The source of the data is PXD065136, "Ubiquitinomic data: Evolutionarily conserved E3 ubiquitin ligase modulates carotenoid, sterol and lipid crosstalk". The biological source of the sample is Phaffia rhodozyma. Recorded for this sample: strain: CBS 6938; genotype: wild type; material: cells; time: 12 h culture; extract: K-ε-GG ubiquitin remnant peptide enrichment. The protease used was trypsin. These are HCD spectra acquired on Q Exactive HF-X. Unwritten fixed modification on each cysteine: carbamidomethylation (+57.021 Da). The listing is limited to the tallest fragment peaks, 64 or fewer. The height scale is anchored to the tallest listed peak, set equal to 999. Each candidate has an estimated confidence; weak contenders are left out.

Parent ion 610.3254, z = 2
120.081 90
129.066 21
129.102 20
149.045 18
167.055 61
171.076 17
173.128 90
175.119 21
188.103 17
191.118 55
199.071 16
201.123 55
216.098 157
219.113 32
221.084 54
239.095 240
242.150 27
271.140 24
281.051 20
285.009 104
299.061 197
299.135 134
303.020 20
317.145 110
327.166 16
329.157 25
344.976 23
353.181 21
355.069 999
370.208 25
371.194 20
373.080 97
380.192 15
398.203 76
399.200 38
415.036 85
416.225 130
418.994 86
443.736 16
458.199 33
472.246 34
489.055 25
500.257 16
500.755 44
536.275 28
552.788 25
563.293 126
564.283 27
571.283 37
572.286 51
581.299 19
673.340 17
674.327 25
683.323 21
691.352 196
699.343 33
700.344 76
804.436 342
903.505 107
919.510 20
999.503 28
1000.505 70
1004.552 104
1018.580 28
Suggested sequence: TNTVIQFPGSR - very strong
Modified residues: none
Calculated monoisotopic mass: 1218.6357 Da
Organism: Phaffia rhodozyma
Neutral mass: 1218.636 Da
Assignments: y6 (691.35), b2 (216.10), b3-H2O (299.14), y4 (416.23), y5 (563.29), b3 (317.15), y8 (903.51), y9 (1004.55), imm(F) (120.08), b4-H2O (398.20), y4-NH3 (399.20), y6-NH3 (674.33), y1 (175.12), y6-H2O (673.34), a2 (188.10), b2-NH3 (199.07)